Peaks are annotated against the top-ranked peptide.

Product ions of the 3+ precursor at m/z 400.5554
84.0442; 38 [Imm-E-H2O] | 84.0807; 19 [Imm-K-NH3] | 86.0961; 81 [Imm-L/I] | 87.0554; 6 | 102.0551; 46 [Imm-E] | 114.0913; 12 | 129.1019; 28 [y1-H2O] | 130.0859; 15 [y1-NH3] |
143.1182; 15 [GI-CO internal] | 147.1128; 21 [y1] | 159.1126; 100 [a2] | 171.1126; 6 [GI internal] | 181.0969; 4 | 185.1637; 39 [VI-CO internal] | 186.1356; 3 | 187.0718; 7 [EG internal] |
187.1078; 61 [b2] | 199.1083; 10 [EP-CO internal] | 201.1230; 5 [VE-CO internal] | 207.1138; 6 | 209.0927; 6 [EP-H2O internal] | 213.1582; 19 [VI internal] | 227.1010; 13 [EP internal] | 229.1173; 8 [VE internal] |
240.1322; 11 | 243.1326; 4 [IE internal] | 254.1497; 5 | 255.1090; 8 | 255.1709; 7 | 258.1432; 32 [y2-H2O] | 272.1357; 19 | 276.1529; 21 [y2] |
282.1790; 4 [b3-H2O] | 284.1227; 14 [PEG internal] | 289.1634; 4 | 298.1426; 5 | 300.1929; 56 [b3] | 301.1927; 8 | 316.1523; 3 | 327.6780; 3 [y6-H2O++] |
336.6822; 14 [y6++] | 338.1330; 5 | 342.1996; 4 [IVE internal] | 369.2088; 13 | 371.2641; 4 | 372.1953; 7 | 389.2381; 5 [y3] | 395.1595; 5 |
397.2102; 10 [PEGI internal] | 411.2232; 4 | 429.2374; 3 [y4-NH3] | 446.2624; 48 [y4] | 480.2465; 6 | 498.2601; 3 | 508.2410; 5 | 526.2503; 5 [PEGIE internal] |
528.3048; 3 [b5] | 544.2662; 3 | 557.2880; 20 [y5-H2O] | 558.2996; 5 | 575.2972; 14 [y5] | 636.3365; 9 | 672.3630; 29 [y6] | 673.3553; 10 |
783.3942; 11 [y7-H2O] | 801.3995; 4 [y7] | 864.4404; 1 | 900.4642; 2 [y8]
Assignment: SVIVEPEGIEK
How sure: firm
Chemical formula: C53H90N12O19 | Monoisotopic mass: 1198.6445 Da | Error: -0.1 ppm | Bonds covered: 9 of 10 | Order not fixed by the main ion series: S1-V2

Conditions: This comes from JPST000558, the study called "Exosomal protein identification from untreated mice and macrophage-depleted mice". The sample is from Mus musculus. Exosomes isolated from mouse plasma; proteomic LC-MS/MS on a Q Exactive. Experimental condition: material: plasma-derived exosomes; treatment: macrophage depletion. enzyme=trypsin. The mass spectrometer used for acquisition was Q Exactive.